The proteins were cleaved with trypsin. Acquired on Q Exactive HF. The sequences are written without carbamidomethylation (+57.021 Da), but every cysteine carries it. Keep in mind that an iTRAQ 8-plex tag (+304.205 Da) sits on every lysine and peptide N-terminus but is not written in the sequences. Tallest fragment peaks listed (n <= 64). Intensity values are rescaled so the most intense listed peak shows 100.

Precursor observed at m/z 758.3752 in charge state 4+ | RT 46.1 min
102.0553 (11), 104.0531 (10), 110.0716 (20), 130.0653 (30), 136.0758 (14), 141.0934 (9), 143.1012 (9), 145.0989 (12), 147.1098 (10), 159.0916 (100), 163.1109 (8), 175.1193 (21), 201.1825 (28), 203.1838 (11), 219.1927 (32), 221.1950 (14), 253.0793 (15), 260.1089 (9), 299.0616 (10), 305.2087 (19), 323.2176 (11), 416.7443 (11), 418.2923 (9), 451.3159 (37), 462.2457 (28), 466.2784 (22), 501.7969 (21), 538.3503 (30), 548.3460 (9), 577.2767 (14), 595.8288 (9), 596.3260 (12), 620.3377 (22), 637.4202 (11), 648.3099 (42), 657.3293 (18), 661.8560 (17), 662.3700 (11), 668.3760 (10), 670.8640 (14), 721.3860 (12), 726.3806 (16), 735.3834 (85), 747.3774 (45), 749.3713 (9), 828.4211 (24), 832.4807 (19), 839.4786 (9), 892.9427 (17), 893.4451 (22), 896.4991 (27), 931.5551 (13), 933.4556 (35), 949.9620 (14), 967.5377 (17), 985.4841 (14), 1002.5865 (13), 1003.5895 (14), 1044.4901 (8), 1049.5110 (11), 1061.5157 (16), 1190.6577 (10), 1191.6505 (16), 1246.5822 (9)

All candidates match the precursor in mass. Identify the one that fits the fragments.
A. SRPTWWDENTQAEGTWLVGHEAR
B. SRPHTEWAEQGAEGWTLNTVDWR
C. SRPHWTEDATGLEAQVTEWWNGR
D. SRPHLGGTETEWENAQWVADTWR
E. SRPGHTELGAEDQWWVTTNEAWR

Chosen: D (SRPHLGGTETEWENAQWVADTWR). Match counts for b and y ions: 2 for A, 2 for B, 6 for C, 18 for D and 4 for E.

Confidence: 99%
Ions assigned:
102.0553	imm(E)
110.0716	imm(H)
159.0916	imm(W)
175.1193	y(1)
462.2457	y(3)
548.3460	b(2)
577.2767	y(4)
620.3377	b(9)^2
648.3099	y(5)
657.3293	b(15)^3
661.8560	b(10)-H2O^2
670.8640	b(10)^2
726.3806	b(11)-H2O^2
735.3834	b(11)^2
747.3774	y(6)
828.4211	b(12)^2
892.9427	b(13)^2
893.4451	b(13)^2 M+1
933.4556	y(7)
949.9620	b(14)^2
985.4841	b(15)^2
1044.4901	y(8)-NH3
1049.5110	b(16)^2
1061.5157	y(8)
1246.5822	y(10)